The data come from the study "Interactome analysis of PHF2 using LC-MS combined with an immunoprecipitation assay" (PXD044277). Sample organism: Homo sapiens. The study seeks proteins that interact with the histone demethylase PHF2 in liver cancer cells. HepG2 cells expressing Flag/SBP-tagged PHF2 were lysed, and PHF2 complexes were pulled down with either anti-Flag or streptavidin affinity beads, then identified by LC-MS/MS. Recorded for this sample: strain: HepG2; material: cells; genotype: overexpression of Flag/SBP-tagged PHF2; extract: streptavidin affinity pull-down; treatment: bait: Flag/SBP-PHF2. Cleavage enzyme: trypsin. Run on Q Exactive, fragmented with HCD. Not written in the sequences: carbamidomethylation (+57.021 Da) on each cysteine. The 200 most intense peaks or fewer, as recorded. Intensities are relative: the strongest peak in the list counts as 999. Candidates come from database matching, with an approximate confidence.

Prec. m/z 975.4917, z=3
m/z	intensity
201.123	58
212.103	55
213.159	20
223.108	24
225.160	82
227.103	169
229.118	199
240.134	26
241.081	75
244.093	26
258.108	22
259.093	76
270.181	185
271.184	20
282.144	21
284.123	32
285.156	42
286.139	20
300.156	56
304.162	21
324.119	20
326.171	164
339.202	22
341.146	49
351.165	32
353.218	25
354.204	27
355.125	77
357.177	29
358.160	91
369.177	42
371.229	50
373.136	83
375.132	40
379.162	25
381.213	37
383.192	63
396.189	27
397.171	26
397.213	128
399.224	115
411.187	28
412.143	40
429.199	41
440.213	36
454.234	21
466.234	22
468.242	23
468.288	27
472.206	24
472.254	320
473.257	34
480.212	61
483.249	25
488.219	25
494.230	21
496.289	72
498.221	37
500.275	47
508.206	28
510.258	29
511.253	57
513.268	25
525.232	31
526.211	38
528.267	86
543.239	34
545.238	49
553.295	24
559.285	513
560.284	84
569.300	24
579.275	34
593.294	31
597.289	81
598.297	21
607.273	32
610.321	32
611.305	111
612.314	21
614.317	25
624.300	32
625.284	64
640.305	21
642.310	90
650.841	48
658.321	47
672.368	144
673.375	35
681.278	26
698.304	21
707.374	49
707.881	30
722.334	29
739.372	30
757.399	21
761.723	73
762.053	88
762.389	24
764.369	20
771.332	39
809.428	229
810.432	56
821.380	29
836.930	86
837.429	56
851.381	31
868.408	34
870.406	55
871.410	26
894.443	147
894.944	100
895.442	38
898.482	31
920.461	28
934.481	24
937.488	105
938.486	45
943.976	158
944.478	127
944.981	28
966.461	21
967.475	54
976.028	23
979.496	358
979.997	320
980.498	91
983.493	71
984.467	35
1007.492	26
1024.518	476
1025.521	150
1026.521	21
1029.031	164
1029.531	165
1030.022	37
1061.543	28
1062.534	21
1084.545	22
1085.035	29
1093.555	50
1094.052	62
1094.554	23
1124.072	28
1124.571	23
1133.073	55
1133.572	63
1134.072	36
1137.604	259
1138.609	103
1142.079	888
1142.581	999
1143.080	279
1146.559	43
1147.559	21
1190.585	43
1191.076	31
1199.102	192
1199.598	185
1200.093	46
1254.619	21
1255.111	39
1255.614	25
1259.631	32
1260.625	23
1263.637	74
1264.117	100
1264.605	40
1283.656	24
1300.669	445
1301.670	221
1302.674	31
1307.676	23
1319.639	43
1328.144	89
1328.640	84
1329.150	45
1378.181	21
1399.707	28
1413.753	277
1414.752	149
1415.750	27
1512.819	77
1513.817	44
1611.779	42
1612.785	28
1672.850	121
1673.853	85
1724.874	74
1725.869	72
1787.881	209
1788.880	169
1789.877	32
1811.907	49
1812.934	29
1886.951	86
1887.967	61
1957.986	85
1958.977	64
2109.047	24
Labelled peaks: 304.162 y(2) +ER, 472.254 y(4) +PA, 559.285 y(5) +S, 672.368 y(6) +I, 809.428 y(7) +H, 937.488 y(8) +Q, 1024.518 y(9) +S, 1137.604 y(10) +L, 569.300 y(10)^2, 1300.669 y(11) +Y, 650.841 y(11)^2, 1413.753 y(12) +I, 707.374 y(12)^2, 1512.819 y(13) +V, 1672.850 y(14) +C, 836.930 y(14)^2, 894.443 y(15)^2 +D, 1886.951 y(16) +V, 943.976 y(16)^2, 1957.986 y(17) +A, 979.496 y(17)^2, 1029.031 y(18)^2 +V, 1093.555 y(19)^2 +E, 1142.079 y(20)^2 +P, 1199.102 y(21)^2 +N, 1328.144 y(23)^2 +EE, 270.181 b(3) +GLV, 399.224 b(4) +E, 528.267 b(5) +E, 642.310 b(6) +N, 868.408 b(8) +PE, 967.475 b(9) +V, 920.461 y(8)-17, 1007.492 y(9)-17, 1084.545 y(19)-18^2, 1133.073 y(20)-18^2, 1190.585 y(21)-17^2, 1254.619 y(22)-18^2, 1255.111 y(22)-17^2, 1319.639 y(23)-17^2, 381.213 b(4)-18, 510.258 b(5)-18, 624.300 b(6)-18, 625.284 b(6)-17, 722.334 b(7)-17, 851.381 b(8)-17, 371.229 a(4), 500.275 a(5), 614.317 a(6), 201.123 int LS, 212.103 int NP, 213.159 int LV, 227.103 int PE, 229.118 int VE, 241.081 int EE-18, 244.093 int EN, 259.093 int EE, 282.144 int EVA-18, 286.139 int AVD, 300.156 int EVA, 326.171 int PEV, 341.146 int ENP, 355.125 int EEN-18, 358.160 int VEE, 373.136 int EEN, 375.132 int VDC, 397.213 int PEVA, 440.213 int NPEV, 472.206 int VEEN, 488.219 int DCVI, 611.305 int PEVAVD, 271.184 b(3) 13C, 473.257 y(4) 13C, 560.284 y(5) 13C, 612.314 int PEVAVD 13C, 673.375 y(6) 13C, 707.881 y(12)^2 13C, 810.432 y(7) 13C, 837.429 y(14)^2 13C, 894.944 y(15)^2 13C, 895.442 y(15)^2 13C2, 938.486 y(8) 13C, 944.478 y(16)^2 13C, 944.981 y(16)^2 13C2, 979.997 y(17)^2 13C, 980.498 y(17)^2 13C2, 1025.521 y(9) 13C, 1026.521 y(9) 13C2, 1029.531 y(18)^2 13C, 1094.052 y(19)^2 13C, 1094.554 y(19)^2 13C2, 1133.572 y(20)-18^2 13C, 1134.072 y(20)-18^2 13C2, 1138.609 y(10) 13C, 1142.581 y(20)^2 13C, 1143.080 y(20)^2 13C2, 1199.598 y(21)^2 13C, 1200.093 y(21)^2 13C2, 1255.614 y(22)-17^2 13C, 1301.670 y(11) 13C, 1302.674 y(11) 13C2, 1328.640 y(23)^2 13C, 1329.150 y(23)^2 13C2, 1414.752 y(12) 13C, 1415.750 y(12) 13C2, 1513.817 y(13) 13C, 1673.853 y(14) 13C, 1887.967 y(16) 13C, 1958.977 y(17) 13C
Top hit: GLVEENPEVAVDCVIYLSQHISPAER [high, 99%]
Chemical formula: C127H202N34O43S